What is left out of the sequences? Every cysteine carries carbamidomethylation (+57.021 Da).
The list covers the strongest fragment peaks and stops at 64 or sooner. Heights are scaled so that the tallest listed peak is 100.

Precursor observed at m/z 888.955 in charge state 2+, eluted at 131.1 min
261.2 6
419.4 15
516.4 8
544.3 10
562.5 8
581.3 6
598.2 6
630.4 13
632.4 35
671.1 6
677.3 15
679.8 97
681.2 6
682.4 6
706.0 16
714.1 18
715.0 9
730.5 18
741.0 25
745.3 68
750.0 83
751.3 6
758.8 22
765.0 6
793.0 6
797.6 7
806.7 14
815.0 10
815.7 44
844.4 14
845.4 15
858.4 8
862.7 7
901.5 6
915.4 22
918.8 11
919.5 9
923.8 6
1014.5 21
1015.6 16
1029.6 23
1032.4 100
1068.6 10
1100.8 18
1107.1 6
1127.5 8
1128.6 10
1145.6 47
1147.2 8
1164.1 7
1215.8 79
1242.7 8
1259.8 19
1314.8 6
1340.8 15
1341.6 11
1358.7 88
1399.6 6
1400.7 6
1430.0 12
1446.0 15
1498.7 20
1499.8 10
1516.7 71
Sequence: VTFDVDANGILNVSALE (high)
Molecular formula: C78H125N19O28
Intensity explained: 62%
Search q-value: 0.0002
Measured neutral mass: 1775.895 Da
Stretches of unproven order: V1-D4, L16-E17
What each peak is:
- 1032.4: b10
- 1358.7: b13
- 1215.8: y12
- 1516.7: b15
- 745.3: y7
- 1145.6: b11
- 632.4: y6
- 1029.6: y10
- 915.4: y9
- 1014.5: b10-18
- 1498.7: b15-18
- 1259.8: b12
- 1100.8: y11
- 730.5: b7-18
- 1015.6: b10-18 isotope
- 677.3: b6
- 845.4: b8-17
- 1340.8: b13-18
- 1446.0: b14
- 419.4: y4
- 844.4: b8-18
- 1499.8: b15-18 isotope
- 544.3: b5-18
- 1128.6: b11-17
- 919.5: b9
- 1242.7: b12-17
- 1127.5: b11-18
- 858.4: y8
- 562.5: b5
- 1314.8: y13
- 901.5: b9-18
- 261.2: y2

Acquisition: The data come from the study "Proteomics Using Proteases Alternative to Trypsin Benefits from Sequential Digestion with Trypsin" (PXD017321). The material is from Schizosaccharomyces pombe OY26. Sample conditions: strain: oy26; material: whole cell lysate; extract: in-gel digest with GluC. The protease used was Glu-C. MS/MS on LTQ Orbitrap Elite, fragmentation by CID. Low-resolution MS/MS; allow 0.5 m/z on fragment masses.